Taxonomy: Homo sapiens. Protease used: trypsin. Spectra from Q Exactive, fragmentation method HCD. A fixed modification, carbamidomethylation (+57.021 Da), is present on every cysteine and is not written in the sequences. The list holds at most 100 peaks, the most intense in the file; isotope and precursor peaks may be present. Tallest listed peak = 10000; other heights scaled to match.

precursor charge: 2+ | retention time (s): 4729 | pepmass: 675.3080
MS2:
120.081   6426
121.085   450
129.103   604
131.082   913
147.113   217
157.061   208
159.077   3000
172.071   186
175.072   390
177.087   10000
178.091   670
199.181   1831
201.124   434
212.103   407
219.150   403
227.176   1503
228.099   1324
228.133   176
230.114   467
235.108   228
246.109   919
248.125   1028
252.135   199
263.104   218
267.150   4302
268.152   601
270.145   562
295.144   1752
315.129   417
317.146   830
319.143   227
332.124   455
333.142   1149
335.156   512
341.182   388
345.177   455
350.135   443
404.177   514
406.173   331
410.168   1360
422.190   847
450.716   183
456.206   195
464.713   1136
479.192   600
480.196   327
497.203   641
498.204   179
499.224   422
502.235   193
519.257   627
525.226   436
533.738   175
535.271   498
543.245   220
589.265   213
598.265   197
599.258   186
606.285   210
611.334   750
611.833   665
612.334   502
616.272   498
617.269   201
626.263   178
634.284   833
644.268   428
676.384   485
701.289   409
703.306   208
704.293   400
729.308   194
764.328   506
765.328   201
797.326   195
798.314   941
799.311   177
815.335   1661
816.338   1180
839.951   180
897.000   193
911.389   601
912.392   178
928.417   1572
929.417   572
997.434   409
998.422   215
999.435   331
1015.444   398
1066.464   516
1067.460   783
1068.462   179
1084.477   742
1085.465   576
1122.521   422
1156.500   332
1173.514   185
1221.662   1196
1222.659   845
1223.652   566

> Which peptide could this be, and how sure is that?
FFDSFGNLSSASA
ID confidence: very strong

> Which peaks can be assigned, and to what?
120.081 [F immonium] | 121.085 [F immonium+i] | 157.061 [int(SS-H2O)] | 159.077 [y(2)-H2O] | 172.071 [int(GN)] | 175.072 [int(SS)] | 177.087 [y(2)] | 178.091 [y(2)+i] | 201.124 [int(LS)] | 228.099 [int(SSA-H2O)] | 228.133 [int(NL)] | 230.114 [y(3)-H2O] | 235.108 [int(SF)] | 246.109 [int(SSA)] | 248.125 [y(3)] | 263.104 [int(FD)] | 267.150 [a(2)] | 268.152 [a(2)+i] | 295.144 [b(2)] | 317.146 [y(4)-H2O] | 332.124 [int(FDS-H2O)] | 333.142 [int(SSAS)] | 335.156 [y(4)] | 350.135 [int(FDS)] | 404.177 [y(5)-H2O] | 406.173 [int(SFGN)] | 410.168 [b(3)] | 422.190 [y(5)] | 479.192 [b(4)-H2O] | 480.196 [b(4)-H2O+i] | 497.203 [b(4)] | 498.204 [b(4)+i] | 535.271 [y(6)] | 616.272 [a(5)] | 626.263 [b(5)-H2O] | 644.268 [b(5)] | 701.289 [b(6)] | 797.326 [b(7)-H2O] | 798.314 [b(7)-NH3] | 799.311 [b(7)-NH3+i] | 815.335 [b(7)] | 816.338 [b(7)+i] | 911.389 [b(8)-NH3] | 912.392 [b(8)-NH3+i] | 928.417 [b(8)] | 929.417 [b(8)+i] | 997.434 [b(9)-H2O] | 998.422 [b(9)-NH3] | 1015.444 [b(9)] | 1084.477 [b(10)-H2O] | 1085.465 [b(10)-NH3] | 1156.500 [b(11)-NH3] | 1173.514 [b(11)]